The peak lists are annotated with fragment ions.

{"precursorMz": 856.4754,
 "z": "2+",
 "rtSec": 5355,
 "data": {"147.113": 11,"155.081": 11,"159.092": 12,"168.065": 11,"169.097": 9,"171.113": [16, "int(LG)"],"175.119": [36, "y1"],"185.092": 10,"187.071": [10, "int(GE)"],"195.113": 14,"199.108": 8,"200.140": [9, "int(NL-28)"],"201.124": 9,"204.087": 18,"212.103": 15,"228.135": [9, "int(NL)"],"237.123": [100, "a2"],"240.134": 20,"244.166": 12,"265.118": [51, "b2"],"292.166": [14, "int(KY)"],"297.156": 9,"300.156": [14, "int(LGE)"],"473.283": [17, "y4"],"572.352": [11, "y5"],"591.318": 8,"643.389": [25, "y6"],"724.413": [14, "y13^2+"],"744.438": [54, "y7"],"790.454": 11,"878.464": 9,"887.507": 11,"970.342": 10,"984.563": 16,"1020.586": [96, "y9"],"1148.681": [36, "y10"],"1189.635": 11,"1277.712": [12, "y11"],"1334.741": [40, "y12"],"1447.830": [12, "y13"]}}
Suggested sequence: TYLGEKYLTAVANLR
Probability correct: 99%
Lower-ranked matches: none close
Modified residues: none; Chemical formula: C78H126N20O23; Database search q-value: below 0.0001; Measured neutral mass: 1710.936 Da; Stretches of unproven order: T1-Y2, Y7-L8, A12-L14

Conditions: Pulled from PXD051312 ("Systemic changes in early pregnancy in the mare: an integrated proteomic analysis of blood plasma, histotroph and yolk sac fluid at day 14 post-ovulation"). Organism: Equus caballus. The study examines systemic proteome changes in early equine pregnancy by comparing blood plasma from pregnant and non-pregnant Thoroughbred mares at day 14 after ovulation. Plasma results were aligned with proteomes of uterine fluid (histotroph) and conceptus yolk sac fluid from 14-day pregnant mares. Digestion enzyme: trypsin. Fragmentation: HCD.